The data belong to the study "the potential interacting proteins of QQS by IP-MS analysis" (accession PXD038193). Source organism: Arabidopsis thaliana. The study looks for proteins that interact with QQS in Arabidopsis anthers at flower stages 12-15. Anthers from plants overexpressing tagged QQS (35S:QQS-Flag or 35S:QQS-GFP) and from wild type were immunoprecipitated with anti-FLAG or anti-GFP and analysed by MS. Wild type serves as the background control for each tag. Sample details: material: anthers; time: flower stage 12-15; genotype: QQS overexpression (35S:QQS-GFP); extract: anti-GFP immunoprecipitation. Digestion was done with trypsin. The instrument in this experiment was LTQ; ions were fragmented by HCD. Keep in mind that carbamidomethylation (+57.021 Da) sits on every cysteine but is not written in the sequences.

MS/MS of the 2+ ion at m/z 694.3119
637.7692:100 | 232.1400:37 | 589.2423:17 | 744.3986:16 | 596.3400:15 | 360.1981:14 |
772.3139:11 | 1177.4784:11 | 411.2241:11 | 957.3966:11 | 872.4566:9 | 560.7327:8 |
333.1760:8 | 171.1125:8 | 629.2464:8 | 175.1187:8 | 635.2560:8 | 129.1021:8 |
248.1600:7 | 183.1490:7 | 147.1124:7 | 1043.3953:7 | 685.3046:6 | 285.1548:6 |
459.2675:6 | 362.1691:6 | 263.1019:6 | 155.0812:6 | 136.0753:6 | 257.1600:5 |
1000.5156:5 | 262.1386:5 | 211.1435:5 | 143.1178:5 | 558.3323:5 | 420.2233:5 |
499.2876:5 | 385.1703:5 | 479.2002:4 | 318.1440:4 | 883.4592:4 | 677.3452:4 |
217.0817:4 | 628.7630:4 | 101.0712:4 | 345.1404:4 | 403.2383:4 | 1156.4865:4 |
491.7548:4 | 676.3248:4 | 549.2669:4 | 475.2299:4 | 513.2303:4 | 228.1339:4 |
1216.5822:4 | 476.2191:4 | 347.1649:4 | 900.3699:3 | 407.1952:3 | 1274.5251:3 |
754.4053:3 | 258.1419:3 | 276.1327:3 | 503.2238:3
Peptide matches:
1. IPGYGQHCQDGR (prob. 99%)
Mods: only the fixed ones; Formula: C57H86N20O19S; Monoisotopic mass: 1386.6099 Da; Bond coverage: 11 of 11; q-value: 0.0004; Neutral mass: 1386.609 Da
Marked peaks: {"immonium Q": 101.07, "immonium Y": 136.08, "internal-PG": 155.08, "y1": 175.12, "a2": 183.15, "b2": 211.14, "y2": 232.14, "internal-PGY": 318.14, "y3": 347.16, "y4": 475.23, "y8^2+": 479.20, "internal-PGYGQ": 503.22, "y9^2+": 560.73, "y10^2+": 589.24, "y11-18^2+": 628.76, "y5": 635.26, "y11^2+": 637.77, "p-18^2+": 685.30, "y6": 772.31, "y7": 900.37, "y8": 957.40, "b10": 1156.49, "y10": 1177.48, "y11": 1274.53}